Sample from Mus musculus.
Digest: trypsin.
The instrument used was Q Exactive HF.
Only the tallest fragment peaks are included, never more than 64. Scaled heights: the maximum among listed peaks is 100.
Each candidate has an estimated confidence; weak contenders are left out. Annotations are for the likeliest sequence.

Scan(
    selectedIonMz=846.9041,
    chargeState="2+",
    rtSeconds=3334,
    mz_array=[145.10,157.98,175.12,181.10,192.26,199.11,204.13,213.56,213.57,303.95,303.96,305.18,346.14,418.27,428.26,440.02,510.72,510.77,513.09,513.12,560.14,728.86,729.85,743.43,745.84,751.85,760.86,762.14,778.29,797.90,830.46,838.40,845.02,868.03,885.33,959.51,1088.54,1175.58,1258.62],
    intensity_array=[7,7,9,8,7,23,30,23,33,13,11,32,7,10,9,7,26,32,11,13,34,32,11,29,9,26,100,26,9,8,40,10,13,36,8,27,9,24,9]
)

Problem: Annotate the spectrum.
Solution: y14++ at 760.86 | y8 at 830.46 | y3 at 305.18 | y14-CH4SO++ at 728.86 | y2 at 204.13 | y7 at 743.43 | y9 at 959.51 | y14-H2O++ at 751.85 | y11 at 1175.58 | int TP at 199.11 | y4 at 418.27 | y10 at 1088.54 | int TP-H2O at 181.10 | a2 at 145.10 | int PTM(ox) at 346.14

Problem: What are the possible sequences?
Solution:
1) ATPTM(ox)SEESPLDLTGK (confidence 99%)

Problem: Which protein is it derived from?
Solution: Signal-induced proliferation-associated 1-like protein 3 (Sipa1l3, G3X9J0), residues 1697 to 1712.

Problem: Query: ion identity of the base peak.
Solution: The peak at m/z 760.86 comes from y14++, that is, the last 14 residues (PTMSEESPLDLTGK), charge 2+.

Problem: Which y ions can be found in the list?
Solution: y2, y3, y4, y7, y8, y9, y10, y11 and y14.